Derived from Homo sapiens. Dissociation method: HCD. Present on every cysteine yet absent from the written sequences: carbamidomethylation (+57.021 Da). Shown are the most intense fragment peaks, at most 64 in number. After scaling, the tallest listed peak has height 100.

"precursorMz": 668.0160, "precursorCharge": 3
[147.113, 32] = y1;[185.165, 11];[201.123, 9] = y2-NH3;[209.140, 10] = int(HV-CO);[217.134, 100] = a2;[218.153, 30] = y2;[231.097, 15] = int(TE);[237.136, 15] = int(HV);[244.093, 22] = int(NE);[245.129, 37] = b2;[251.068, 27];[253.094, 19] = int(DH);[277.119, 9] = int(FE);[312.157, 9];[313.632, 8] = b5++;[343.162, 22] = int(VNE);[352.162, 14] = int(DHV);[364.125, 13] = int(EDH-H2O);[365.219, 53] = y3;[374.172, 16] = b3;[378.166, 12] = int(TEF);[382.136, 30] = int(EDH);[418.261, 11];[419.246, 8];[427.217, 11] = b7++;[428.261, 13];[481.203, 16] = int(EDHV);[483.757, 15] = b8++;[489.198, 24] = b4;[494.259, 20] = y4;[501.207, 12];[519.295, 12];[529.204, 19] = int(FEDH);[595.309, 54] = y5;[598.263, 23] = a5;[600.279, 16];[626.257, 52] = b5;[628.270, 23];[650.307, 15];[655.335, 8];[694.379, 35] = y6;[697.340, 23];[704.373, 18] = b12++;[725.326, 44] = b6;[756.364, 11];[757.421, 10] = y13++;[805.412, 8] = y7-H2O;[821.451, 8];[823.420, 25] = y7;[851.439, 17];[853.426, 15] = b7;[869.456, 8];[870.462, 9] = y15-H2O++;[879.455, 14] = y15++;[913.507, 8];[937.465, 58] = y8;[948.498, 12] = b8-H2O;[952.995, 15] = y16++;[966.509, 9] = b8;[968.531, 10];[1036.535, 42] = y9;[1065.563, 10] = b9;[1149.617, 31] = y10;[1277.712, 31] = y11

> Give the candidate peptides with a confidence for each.
1) PFEDHVKLVNEVTEFAK - near certain, 99%

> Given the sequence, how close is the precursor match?
Theoretical m/z 668.0142; mass error +2.7 ppm.

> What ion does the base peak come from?
For m/z 217.134, the assignment is a2: the first 2 residues (PF), charge 1+, minus CO.